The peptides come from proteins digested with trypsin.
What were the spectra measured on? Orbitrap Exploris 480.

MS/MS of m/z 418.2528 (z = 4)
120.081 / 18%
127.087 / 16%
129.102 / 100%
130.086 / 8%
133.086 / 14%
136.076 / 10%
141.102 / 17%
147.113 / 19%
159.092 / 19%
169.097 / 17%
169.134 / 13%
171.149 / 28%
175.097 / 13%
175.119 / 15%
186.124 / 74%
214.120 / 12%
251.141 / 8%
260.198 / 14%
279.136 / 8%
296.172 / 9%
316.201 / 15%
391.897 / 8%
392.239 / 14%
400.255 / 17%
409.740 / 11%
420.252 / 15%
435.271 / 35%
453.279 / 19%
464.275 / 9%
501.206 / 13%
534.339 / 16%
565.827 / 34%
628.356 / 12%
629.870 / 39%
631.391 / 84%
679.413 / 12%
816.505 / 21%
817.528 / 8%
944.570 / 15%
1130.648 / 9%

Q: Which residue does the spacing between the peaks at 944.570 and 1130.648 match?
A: Observed difference: 186.078. Matching residue: tryptophan (W). Residue mass: 186.079.

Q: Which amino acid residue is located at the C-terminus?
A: Arginine [R].

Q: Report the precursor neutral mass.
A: Using (m/z − 1.00728) × 4, the mass is 1668.982 Da.

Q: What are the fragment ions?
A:
175.119 → y1
435.271 → y3
534.339 → y4
631.391 → y5
316.201 → y5 2+
816.505 → y7
944.570 → y8
1130.648 → y9
565.827 → y9 2+
629.870 → y10 2+
420.252 → y10 3+
679.413 → y11 2+
453.279 → y11 3+
214.120 → b2
464.275 → y8-NH3 2+
186.124 → a2
120.081 → imm. F
159.092 → imm. W

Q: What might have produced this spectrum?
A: {"NVVVKWQGKPVFIR": "high"}

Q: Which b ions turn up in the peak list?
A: b2.

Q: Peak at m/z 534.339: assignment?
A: Identity of m/z 534.339: y4 - the last 4 residues (VFIR), charge 1+.